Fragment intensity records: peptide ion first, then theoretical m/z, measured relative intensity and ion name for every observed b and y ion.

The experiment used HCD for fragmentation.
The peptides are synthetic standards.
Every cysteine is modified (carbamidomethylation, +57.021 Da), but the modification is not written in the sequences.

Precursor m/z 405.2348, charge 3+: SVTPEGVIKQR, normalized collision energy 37
700.446 <100.0> "y6"
829.489 <74.0> "y7"
544.357 <57.0> "y4"
431.272 <45.0> "y3"
463.775 <36.0> "y8++"
187.108 <33.0> "b2"
175.119 <28.0> "y1"
303.178 <20.0> "y2"
643.425 <13.0> "y5"
350.727 <12.0> "y6++"
415.248 <11.0> "y7++"
926.542 <9.0> "y8"
272.682 <4.0> "y4++"
514.298 <4.0> "y9++"
288.155 <3.0> "b3"
322.216 <1.0> "y5++"

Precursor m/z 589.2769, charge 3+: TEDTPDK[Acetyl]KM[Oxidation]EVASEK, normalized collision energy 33
660.329 <100.0> "y11++"
231.098 <53.0> "b2"
768.367 <38.0> "y13++"
710.853 <28.0> "y12++"
554.289 <22.0> "y9++"
346.124 <17.0> "b3"
434.225 <14.0> "y4"
363.187 <13.0> "y3"
147.113 <10.0> "y1"
832.888 <10.0> "y14++"
533.293 <9.0> "y5"
809.371 <9.0> "y7"
276.155 <8.0> "y2"
469.237 <8.0> "y8++"
611.803 <7.0> "y10++"
662.336 <7.0> "y6"
957.452 <7.0> "b8"
447.172 <5.0> "b4"

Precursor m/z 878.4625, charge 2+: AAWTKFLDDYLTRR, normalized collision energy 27
708.415 <100.0> "y5"
823.442 <100.0> "y6"
933.483 <100.0> "b8"
175.119 <50.0> "y1"
1048.510 <50.0> "b9"

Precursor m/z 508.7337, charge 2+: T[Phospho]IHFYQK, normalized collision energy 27
361.685 <100.0> "y5++"
722.362 <91.0> "y5"
585.303 <81.0> "y4"
147.113 <52.0> "y1"
418.227 <25.0> "y6++"
438.235 <23.0> "y3"
835.446 <21.0> "y6"
275.171 <7.0> "y2"
295.105 <4.0> "b2"

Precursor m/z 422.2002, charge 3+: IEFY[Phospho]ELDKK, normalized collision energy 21
511.733 <100.0> "y7++"
576.255 <47.0> "y8++"
243.134 <17.0> "b2"
275.208 <12.0> "y2"
138.108 <5.0> "y2++"
147.113 <5.0> "y1"
438.199 <4.0> "y6++"
762.275 <4.0> "b5"
875.391 <4.0> "y6"
390.235 <3.0> "y3"
632.361 <3.0> "y5"
503.319 <2.0> "y4"
990.386 <2.0> "b7"

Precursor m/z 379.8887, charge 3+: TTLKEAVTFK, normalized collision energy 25
395.229 <100.0> "y3"
518.805 <92.0> "y9++"
468.282 <90.0> "y8++"
694.377 <83.0> "y6"
411.740 <62.0> "y7++"
147.113 <46.0> "y1"
203.103 <38.0> "b2"
644.361 <36.0> "b6"
294.181 <35.0> "y2"
822.472 <34.0> "y7"
565.334 <31.0> "y5"
494.297 <29.0> "y4"
573.324 <8.0> "b5"
198.118 <7.0> "y3++"
743.430 <6.0> "b7"
247.652 <5.0> "y4++"
322.684 <4.0> "b6++"
444.282 <3.0> "b4"
287.166 <2.0> "b5++"

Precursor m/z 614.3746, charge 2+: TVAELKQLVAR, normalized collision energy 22
514.317 <100.0> "y9++"
714.462 <33.0> "y6"
1027.626 <32.0> "y9"
586.367 <30.0> "y5"
827.546 <23.0> "y7"
201.123 <20.0> "b2"
401.203 <19.0> "b4"
246.156 <10.0> "y2"
478.798 <10.0> "y8++"
956.589 <10.0> "y8"
175.119 <8.0> "y1"
272.160 <8.0> "b3"
458.309 <8.0> "y4"
563.851 <8.0> "y10++"
345.224 <7.0> "y3"
642.382 <5.0> "b6"
770.441 <5.0> "b7"
883.525 <5.0> "b8"
982.593 <5.0> "b9"
1053.630 <5.0> "b10"
414.277 <4.0> "y7++"

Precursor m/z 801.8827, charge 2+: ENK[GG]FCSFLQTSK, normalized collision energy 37
335.193 <100.0> "y3"
970.466 <80.0> "y8"
1117.535 <80.0> "y9"
234.145 <79.0> "y2"
463.251 <59.0> "y4"
576.335 <58.0> "y5"
810.436 <52.0> "y7"
147.113 <50.0> "y1"
486.231 <40.0> "b3"
723.404 <28.0> "y6"
244.093 <7.0> "b2"

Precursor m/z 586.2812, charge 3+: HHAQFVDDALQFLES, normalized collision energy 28
631.799 <100.0> "b11++"
511.228 <65.0> "b9++"
705.333 <62.0> "b12++"
567.770 <28.0> "b10++"
475.709 <26.0> "b8++"
1021.449 <22.0> "b9"
621.289 <20.0> "b5"
106.050 <19.0> "y1"
235.092 <17.0> "y2"
1134.533 <15.0> "b10"
474.221 <11.0> "b4"
311.148 <10.0> "b5++"
761.875 <9.0> "b13++"
720.358 <8.0> "b6"
418.196 <6.0> "b7++"
360.682 <5.0> "b6++"
623.304 <5.0> "y5"
950.411 <5.0> "b8"
1262.591 <5.0> "b11"
275.125 <4.0> "b2"
826.397 <4.0> "b14++"
835.385 <4.0> "b7"
237.614 <3.0> "b4++"
348.177 <3.0> "y3"
495.245 <3.0> "y4"
346.162 <1.0> "b3"
736.388 <1.0> "y6"

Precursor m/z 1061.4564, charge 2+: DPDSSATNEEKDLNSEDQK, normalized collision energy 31
1003.943 <100.0> "y18++"
275.171 <29.4> "y2"
897.903 <29.4> "y16++"
390.198 <13.7> "y3"
606.273 <13.7> "y5"
948.427 <13.7> "y8"
955.417 <13.7> "y17++"
1076.522 <13.7> "y9"
720.316 <11.8> "y6"
833.400 <11.8> "y7"
415.146 <9.8> "b4"
573.215 <9.8> "b6"
1205.564 <9.8> "y10"
328.114 <7.8> "b3"
674.263 <7.8> "b7"
854.387 <7.8> "y15++"
213.087 <5.9> "b2"
502.178 <5.9> "b5"
810.871 <5.9> "y14++"
917.348 <5.9> "b9"
1174.486 <5.9> "b11"
1289.513 <5.9> "b12"
1334.607 <5.9> "y11"
1448.650 <5.9> "y12"
147.113 <3.9> "y1"
519.241 <3.9> "y4"
775.352 <3.9> "y13++"
1046.391 <3.9> "b10"
1402.597 <3.9> "b13"
1549.698 <3.9> "y13"
1620.735 <3.9> "y14"

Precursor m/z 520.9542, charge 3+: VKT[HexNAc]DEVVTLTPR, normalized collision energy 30
587.351 <100.0> "y5"
686.420 <76.0> "y6"
228.171 <70.0> "b2"
1029.557 <50.0> "y9"
373.219 <42.0> "y3"
785.488 <37.0> "y7"
486.303 <31.0> "y4"
914.531 <27.0> "y8"
272.172 <21.0> "y2"
175.119 <5.0> "y1"

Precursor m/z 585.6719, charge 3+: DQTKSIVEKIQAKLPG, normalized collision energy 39
173.092 <100.0> "y2"
244.093 <21.0> "b2"
345.140 <6.0> "b3"
286.176 <5.0> "y3"
560.267 <5.0> "b5"
613.367 <4.0> "y6"
673.352 <3.0> "b6"
726.451 <3.0> "y7"
473.235 <2.0> "b4"
485.308 <2.0> "y5"
772.420 <2.0> "b7"
901.463 <2.0> "b8"

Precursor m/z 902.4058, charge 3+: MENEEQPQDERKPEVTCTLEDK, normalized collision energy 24
972.970 <100.0> "y16++"
1223.064 <37.5> "y20++"
802.901 <25.0> "y13++"
1037.000 <25.0> "y17++"
1101.521 <25.0> "y18++"
1222.539 <25.0> "b20++"
261.090 <12.5> "b2"
262.140 <12.5> "y2"
761.277 <12.5> "b6"

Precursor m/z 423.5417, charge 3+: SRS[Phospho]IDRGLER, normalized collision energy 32
315.688 <100.0> "y5++"
474.267 <70.0> "y4"
175.119 <51.0> "y1"
429.743 <32.0> "y7++"
304.162 <21.0> "y2"
373.201 <20.0> "y6++"
244.140 <12.0> "b2"
417.246 <11.0> "y3"
639.250 <10.0> "b5"
547.753 <6.0> "b9++"
483.232 <4.0> "b8++"
411.139 <3.0> "b3"
513.242 <3.0> "y8++"